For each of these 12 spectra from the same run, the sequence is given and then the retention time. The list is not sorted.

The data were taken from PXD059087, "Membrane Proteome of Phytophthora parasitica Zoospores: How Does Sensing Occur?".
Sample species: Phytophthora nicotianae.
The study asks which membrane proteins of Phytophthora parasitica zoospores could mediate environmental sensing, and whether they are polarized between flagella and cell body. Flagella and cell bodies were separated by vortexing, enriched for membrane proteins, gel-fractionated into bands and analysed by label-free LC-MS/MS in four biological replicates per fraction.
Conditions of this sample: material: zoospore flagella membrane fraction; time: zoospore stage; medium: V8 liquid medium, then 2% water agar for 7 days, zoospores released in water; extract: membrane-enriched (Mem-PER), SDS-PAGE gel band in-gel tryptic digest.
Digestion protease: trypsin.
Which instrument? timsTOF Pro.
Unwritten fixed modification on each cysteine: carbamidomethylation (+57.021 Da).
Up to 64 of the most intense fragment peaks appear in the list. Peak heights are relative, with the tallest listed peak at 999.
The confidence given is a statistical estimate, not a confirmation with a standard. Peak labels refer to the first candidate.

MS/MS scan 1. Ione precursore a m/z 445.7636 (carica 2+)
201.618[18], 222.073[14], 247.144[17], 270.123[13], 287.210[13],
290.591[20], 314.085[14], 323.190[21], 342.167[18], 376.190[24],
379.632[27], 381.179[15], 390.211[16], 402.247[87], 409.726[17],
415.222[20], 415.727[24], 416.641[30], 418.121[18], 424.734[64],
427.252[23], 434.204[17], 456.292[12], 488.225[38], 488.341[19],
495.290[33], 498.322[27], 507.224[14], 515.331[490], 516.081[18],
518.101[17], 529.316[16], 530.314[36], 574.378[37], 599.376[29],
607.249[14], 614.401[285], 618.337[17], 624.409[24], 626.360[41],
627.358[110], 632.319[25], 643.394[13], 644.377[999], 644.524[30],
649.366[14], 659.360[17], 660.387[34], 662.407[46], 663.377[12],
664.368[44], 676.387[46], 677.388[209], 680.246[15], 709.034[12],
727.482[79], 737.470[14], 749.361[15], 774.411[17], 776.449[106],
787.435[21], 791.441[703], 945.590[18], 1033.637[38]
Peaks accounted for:
- y5, 644.377
- y6, 791.441
- y4, 515.331
- y5-NH3, 627.358
- y3, 402.247
- y5-H2O, 626.360
- b3, 376.190
- b2, 247.144
- y6-NH3, 774.411
Hits:
1. VFELLNR 0.85
RT: 26.7 min

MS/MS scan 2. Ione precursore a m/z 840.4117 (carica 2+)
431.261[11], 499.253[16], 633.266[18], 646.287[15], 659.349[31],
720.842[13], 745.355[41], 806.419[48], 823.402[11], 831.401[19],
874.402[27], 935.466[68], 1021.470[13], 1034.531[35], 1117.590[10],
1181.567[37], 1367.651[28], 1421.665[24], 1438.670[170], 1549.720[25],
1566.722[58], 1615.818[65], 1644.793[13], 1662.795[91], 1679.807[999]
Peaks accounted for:
- parent, 1679.807
- y13, 1438.670
- y8, 935.466
- y14, 1566.722
- y7, 806.419
- b7, 745.355
- y10, 1181.567
- y9, 1034.531
- y6, 659.349
- b8, 874.402
- parent-H2O²⁺, 831.401
- b5, 499.253
- b6, 646.287
- b9, 1021.470
- y4, 431.261
Hits:
1. IQAGEM(+15.99)VEFNNGNIK 0.99
RT: 20.2 min

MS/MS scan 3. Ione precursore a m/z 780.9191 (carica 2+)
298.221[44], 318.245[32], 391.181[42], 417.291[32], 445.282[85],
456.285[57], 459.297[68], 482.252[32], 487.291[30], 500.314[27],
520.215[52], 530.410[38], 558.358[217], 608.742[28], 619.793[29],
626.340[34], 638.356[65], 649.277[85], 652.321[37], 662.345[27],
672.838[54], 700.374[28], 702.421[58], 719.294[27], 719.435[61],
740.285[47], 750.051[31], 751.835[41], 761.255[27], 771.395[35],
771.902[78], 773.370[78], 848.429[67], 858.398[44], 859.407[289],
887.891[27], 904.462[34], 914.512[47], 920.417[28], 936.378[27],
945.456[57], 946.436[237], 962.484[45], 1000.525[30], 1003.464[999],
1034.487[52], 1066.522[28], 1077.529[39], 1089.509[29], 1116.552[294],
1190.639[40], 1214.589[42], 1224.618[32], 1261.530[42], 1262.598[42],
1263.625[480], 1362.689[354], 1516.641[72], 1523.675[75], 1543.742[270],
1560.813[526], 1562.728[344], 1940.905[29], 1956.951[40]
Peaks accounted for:
- y9, 1003.464
- parent, 1560.813
- y11, 1263.625
- y12, 1362.689
- y10, 1116.552
- y7, 859.407
- y8, 946.436
- b5, 558.358
- b4, 445.282
- y5, 649.277
- parent-H2O²⁺, 771.902
- int VVFI, 459.297
- b7, 702.421
- y12-H2O²⁺, 672.838
- y4, 520.215
- y3, 391.181
Hits:
1. VVVFIGSPIEEDEK 0.99
RT: 31.8 min

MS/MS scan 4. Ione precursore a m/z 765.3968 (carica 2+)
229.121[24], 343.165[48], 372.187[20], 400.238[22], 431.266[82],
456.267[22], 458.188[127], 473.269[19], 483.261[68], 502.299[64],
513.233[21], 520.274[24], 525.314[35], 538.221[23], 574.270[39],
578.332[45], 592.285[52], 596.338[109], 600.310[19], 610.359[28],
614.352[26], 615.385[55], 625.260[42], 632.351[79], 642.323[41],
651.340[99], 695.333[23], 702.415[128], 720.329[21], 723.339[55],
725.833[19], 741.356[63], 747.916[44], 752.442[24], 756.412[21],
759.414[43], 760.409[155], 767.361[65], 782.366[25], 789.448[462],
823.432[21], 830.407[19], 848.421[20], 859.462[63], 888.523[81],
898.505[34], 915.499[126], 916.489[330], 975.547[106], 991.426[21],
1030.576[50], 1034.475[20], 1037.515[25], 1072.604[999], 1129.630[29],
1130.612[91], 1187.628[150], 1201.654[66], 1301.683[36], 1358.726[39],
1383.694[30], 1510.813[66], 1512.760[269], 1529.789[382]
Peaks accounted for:
- y11, 1072.604
- y8, 789.448
- parent, 1529.789
- y12, 1187.628
- y7, 702.415
- b4, 458.188
- y10, 975.547
- y13²⁺, 651.340
- y4, 431.266
- y9, 888.523
- y5, 502.299
- b7, 741.356
- y6, 615.385
- b7-H2O, 723.339
- b3, 343.165
- y13-H2O²⁺, 642.323
- y13, 1301.683
- b14, 1383.694
- b2, 229.121
- b5-NH3, 538.221
Hits:
1. DINDPSVSSLAGQVK 0.99
Probable second peptide in the scan: AASVATIGVQLNTGAR (2+), giving b7 614.352, y7 759.414, b10 898.505, y9 915.499, y11 1129.630
RT: 27.3 min

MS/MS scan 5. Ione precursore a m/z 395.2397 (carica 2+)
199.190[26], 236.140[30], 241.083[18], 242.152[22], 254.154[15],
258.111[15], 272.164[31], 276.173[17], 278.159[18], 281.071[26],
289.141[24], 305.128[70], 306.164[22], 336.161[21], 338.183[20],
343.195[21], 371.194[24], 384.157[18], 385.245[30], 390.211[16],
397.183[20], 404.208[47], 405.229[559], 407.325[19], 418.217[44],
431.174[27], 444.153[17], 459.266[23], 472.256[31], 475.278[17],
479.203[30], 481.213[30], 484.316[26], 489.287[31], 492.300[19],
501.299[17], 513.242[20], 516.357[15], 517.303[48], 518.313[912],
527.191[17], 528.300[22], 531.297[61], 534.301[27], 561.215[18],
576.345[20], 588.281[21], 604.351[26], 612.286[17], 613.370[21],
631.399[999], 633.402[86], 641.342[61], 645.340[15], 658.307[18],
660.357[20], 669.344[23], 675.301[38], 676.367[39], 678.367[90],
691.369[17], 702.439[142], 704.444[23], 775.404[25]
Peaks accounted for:
- y5, 631.399
- y4, 518.313
- y3, 405.229
- y6, 702.439
- b3, 272.164
- b4, 385.245
- b5, 484.316
- y2, 306.164
- b3-H2O, 254.154
Hits:
1. SALIVMR 0.98
RT: 19.3 min

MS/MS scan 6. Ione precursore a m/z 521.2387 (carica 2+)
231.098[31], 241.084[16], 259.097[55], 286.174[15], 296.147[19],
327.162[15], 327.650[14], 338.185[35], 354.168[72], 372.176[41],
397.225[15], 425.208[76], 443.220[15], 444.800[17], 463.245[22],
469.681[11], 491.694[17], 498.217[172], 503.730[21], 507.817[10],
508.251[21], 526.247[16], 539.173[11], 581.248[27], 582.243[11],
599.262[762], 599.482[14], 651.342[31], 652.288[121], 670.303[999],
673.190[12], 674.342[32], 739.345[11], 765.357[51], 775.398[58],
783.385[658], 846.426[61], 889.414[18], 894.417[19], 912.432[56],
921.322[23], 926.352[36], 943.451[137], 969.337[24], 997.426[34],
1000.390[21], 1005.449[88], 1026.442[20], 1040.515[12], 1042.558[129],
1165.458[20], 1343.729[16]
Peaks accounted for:
- y5, 670.303
- y4, 599.262
- y6, 783.385
- y3, 498.217
- y5-H2O, 652.288
- b4-H2O, 425.208
- b3-H2O, 354.168
- y7, 912.432
- b2, 259.097
- b3, 372.176
- y2, 338.185
- a2, 231.098
- y4-H2O, 581.248
- y7-H2O, 894.417
- b2-H2O, 241.084
- b5-H2O, 526.247
- b4, 443.220
- y4-NH3, 582.243
Hits:
1. EELATCYR 0.99
RT: 11.3 min

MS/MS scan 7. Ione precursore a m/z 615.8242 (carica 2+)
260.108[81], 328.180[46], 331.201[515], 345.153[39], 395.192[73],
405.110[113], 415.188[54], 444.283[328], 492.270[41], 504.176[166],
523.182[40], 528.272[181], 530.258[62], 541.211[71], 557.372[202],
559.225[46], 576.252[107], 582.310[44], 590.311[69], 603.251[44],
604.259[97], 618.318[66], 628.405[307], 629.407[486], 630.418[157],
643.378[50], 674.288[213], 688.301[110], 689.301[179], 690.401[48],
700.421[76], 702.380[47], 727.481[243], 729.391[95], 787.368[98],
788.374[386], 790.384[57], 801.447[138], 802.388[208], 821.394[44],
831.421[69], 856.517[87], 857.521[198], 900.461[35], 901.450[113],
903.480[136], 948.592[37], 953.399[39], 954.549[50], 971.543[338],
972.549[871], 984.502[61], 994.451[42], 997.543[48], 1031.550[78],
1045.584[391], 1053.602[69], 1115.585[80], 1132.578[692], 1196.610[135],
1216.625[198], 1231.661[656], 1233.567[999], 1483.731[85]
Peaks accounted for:
- y3, 331.201
- y9, 971.543
- y4, 444.283
- y6, 628.405
- y7, 727.481
- b6, 674.288
- y5, 557.372
- b4, 504.176
- int CDE, 405.110
- b7, 787.368
- y8, 856.517
- b2, 260.108
- int DEVA, 415.188
- b5, 603.251
- b8, 900.461
Hits:
1. VCDEVAIIPSK 0.99
RT: 22.9 min

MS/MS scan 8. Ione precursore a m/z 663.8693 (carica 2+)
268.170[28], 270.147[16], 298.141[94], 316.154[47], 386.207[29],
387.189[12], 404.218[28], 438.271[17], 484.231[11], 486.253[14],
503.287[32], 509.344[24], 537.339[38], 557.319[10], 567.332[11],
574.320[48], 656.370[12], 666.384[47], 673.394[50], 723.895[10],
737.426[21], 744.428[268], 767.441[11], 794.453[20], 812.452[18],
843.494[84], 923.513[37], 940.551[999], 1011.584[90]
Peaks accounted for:
- y9, 940.551
- y7, 744.428
- b3-H2O, 298.141
- y10, 1011.584
- y8, 843.494
- y6, 673.394
- y5, 574.320
- b3, 316.154
- int PVAVAV, 537.339
- b10, 923.513
- y4, 503.287
- y3-H2O, 386.207
- y3, 404.218
- int PVAVA, 438.271
- y4-NH3, 486.253
- b4, 387.189
- y6-NH3, 656.370
- b5, 484.231
Hits:
1. DSLAPVAVAVEQK 0.99
RT: 27.0 min

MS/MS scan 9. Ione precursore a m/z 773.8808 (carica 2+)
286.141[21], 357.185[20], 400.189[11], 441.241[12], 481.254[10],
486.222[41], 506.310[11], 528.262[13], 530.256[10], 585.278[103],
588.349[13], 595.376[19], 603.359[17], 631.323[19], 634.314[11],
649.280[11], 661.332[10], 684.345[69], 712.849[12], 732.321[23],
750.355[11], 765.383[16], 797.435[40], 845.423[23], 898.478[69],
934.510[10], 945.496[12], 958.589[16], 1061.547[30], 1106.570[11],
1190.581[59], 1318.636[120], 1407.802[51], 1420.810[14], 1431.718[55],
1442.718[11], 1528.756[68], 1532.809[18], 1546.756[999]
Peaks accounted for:
- parent, 1546.756
- y12, 1318.636
- y5, 585.278
- y6, 684.345
- y8, 898.478
- y10, 1190.581
- y13, 1431.718
- b5, 486.222
- y7, 797.435
- y9, 1061.547
- b7-H2O, 732.321
- b3, 286.141
- y11²⁺, 631.323
- y4, 528.262
- b6, 649.280
Hits:
1. DLGAEYTLVGHSER 0.99
RT: 22.2 min

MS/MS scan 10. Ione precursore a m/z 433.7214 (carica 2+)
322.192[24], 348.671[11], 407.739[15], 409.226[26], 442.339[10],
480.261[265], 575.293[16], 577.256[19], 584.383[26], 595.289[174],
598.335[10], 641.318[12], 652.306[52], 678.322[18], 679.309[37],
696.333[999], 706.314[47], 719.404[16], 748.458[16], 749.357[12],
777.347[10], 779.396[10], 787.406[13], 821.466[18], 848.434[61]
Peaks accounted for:
- y6, 696.333
- y4, 480.261
- y5, 595.289
- y6-NH3, 679.309
- y3, 409.226
- y2, 322.192
- y6-H2O, 678.322
- y6²⁺, 348.671
Hits:
1. AVTDASFR 0.99
RT: 11.3 min

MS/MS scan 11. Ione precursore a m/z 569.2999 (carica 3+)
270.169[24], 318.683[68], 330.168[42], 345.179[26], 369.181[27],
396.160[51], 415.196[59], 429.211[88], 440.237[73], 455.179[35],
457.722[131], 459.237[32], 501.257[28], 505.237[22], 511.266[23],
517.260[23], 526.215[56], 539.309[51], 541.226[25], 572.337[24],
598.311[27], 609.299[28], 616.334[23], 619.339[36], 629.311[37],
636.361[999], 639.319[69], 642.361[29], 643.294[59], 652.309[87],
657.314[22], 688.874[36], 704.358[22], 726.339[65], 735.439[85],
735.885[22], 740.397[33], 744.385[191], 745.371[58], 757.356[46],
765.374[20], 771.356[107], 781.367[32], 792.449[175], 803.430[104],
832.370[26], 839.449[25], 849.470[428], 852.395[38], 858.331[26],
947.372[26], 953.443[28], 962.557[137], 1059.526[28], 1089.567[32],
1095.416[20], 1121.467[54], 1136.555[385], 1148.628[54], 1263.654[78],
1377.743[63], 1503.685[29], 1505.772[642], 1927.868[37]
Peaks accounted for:
- y5, 636.361
- y14, 1505.772
- y8, 849.470
- y14-H2O²⁺, 744.385
- y7, 792.449
- y9, 962.557
- y6, 735.439
- y12, 1263.654
- y3, 440.237
- y5²⁺, 318.683
- b7-H2O, 726.339
- y11, 1148.628
- y4, 539.309
- b3, 330.168
- y5-NH3, 619.339
- y13²⁺, 688.874
- b10-H2O, 953.443
Hits:
1. TVELDDALGGVPVQHR 0.99
RT: 26.8 min

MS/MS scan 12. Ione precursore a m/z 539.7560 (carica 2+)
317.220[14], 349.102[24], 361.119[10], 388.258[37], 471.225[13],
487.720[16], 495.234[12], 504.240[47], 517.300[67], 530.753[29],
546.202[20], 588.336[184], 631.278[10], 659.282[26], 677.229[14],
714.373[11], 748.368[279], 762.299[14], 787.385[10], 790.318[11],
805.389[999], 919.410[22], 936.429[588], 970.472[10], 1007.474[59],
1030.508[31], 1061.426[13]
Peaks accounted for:
- y8, 805.389
- y9, 936.429
- y7, 748.368
- y6, 588.336
- y5, 517.300
- y10, 1007.474
- y10²⁺, 504.240
- y4, 388.258
- parent-H2O²⁺, 530.753
- int MGC, 349.102
- y9-NH3, 919.410
- b8, 762.299
- y3, 317.220
- y10-H2O²⁺, 495.234
- y8-H2O, 787.385
- int CAE, 361.119
Hits:
1. AAMGCAEAGLK 0.99
RT: 11.5 min